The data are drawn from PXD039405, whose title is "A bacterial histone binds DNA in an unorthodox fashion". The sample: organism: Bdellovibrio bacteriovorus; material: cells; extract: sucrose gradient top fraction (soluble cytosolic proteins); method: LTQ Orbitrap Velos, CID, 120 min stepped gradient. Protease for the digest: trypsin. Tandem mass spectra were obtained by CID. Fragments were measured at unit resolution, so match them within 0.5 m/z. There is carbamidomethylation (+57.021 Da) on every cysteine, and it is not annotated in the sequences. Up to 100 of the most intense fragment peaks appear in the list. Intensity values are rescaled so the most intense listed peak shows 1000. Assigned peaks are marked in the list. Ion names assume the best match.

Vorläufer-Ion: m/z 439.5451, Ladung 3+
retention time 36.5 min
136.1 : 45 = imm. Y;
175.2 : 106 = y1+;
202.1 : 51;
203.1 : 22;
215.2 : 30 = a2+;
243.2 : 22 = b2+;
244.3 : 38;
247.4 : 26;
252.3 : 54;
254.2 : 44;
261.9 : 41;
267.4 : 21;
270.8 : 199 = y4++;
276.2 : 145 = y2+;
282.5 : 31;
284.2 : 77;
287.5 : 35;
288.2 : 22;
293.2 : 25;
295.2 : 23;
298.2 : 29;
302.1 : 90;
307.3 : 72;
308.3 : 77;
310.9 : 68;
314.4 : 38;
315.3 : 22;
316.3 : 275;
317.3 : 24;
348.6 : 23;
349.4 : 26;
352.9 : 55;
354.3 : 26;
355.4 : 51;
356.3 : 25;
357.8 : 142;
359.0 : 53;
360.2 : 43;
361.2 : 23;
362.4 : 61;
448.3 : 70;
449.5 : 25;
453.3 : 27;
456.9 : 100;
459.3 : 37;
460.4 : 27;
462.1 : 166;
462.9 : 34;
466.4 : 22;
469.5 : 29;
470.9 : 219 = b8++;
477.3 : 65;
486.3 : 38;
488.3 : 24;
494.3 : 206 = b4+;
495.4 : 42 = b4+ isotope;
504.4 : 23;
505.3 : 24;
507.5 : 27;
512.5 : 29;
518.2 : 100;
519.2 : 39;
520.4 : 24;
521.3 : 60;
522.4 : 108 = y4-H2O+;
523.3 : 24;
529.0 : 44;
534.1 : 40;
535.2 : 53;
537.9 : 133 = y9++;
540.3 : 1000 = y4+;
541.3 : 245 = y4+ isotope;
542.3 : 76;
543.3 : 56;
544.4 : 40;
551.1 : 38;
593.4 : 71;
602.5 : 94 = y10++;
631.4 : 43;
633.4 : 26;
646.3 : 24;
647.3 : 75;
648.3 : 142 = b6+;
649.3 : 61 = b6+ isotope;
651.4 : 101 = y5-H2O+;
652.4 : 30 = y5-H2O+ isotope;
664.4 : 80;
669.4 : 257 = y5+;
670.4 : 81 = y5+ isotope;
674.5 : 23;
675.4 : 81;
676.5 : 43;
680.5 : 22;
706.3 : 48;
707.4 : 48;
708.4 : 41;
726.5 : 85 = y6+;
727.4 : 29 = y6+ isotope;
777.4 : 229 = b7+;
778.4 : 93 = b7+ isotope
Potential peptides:
- LEHNPGEYTTR	99%
Molecular formula: C56H85N17O20; Error: -1.7 ppm; Share of listed intensity explained: 50%; Bonds covered: 9 of 10; Protein match: Transcription termination factor Rho (rho, Q6MRL2); Protein positions: 311-321; Species: Bdellovibrio bacteriovorus; Observed mass: 1315.613 Da; Order taken from the database: H3-N4